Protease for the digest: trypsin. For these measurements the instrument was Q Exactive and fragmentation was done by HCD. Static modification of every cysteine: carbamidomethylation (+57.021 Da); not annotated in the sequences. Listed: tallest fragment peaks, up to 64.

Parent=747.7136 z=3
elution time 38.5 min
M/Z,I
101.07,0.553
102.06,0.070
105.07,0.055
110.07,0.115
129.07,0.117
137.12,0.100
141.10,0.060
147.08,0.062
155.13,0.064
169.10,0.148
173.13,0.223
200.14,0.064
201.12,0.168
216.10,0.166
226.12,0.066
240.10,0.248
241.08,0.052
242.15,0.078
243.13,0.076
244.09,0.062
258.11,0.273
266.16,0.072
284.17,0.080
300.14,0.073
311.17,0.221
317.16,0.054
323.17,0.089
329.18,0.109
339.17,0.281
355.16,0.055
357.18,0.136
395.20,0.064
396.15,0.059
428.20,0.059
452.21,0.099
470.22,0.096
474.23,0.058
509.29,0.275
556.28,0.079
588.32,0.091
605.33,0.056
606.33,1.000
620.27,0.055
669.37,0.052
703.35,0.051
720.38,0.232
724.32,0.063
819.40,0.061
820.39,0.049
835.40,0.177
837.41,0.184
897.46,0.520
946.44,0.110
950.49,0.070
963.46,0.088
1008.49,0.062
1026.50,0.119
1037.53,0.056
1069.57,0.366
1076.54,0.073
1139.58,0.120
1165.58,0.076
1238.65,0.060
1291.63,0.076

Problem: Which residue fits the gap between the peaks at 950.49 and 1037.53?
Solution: Gap of 87.04 observed, consistent with residue mass 87.03 for serine (S).

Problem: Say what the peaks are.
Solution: 155.13 y1 +K[Label:13C(6)15N(2)], 284.17 y2 +E, 606.33 y5 +PPQ, 720.38 y6 +N, 835.40 y7 +D, 963.46 y8 +Q, 1076.54 y9 +L, 1291.63 y11 +SQ, 201.12 b2 +LS, 329.18 b3 +Q, 837.41 b7, 950.49 b8 +L, 1037.53 b9 +S, 1165.58 b10 +Q, 137.12 y1-H2O, 266.16 y2-H2O, 395.20 y3-NH3, 588.32 y5-H2O, 703.35 y6-NH3, 946.44 y8-NH3, 311.17 b3-H2O, 819.40 b7-H2O, 173.13 a2, 216.10 internal-SQ, 226.12 internal-PQ, 240.10 internal-QE-H2O, 242.15 internal-QL, 243.13 internal-LE, 244.09 internal-QD, 258.11 internal-QE, 323.17 internal-PPQ, 355.16 internal-PQE, 357.18 internal-LQD, 396.15 internal-EEH, 101.07 imm Q, 102.06 imm E, 110.07 imm H

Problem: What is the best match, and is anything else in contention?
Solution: LSQLEEHLSQLQDNPPQEK[Label:13C(6)15N(2)] (prob. 99%)